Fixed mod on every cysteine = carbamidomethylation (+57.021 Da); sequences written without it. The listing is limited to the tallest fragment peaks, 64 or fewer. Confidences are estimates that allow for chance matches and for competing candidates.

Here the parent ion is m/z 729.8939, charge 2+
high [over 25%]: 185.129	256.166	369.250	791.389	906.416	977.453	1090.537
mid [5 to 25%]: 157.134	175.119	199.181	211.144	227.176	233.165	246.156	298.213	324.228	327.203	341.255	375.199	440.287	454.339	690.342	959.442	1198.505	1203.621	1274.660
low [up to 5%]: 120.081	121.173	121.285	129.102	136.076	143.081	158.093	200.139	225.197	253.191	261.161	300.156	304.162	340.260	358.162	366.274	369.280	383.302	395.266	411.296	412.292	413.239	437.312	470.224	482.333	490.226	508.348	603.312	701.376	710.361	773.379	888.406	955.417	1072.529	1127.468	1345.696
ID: LAALLADTSLDEAR, very high, 99%
Modifications: none
Chemical formula: C62H107N17O23
Theoretical neutral mass: 1457.7726 Da
Precursor mass error: +0.5 ppm
Share of listed intensity explained: 87%
Bonds covered: 13 of 13
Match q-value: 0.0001
Protein: YicC family protein (GQ588_11175, A0A857DM09)
Position in protein: 192-205
Protein's organism: Dehalobacter restrictus
Observed mass: 1457.773 Da
Fragment assignments:
internal AA 143.08
a2 157.13
y1-17 158.09
y1 175.12
b2 185.13
internal LL-28 199.18
internal LL 227.18
y2 246.16
b3 256.17
internal ALL 298.21
internal LAD 300.16
a4 341.26
internal LDE 358.16
b4 369.25
y3 375.20
internal LLAD 413.24
a5 454.34
b5 482.33
y4 490.23
y5 603.31
y6 690.34
y7-18 773.38
y7 791.39
y8-18 888.41
y8 906.42
y9-18 959.44
y9 977.45
y10-18 1072.53
y10 1090.54
y11 1203.62
y12 1274.66
y13 1345.70

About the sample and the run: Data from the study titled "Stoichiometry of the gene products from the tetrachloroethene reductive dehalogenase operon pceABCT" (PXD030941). The sample originates from Dehalobacter restrictus. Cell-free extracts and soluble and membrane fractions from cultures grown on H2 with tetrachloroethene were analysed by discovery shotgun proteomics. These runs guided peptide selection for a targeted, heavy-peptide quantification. The protein sample was treated with trypsin for digestion. How were the spectra acquired? On Orbitrap Exploris 480, using HCD.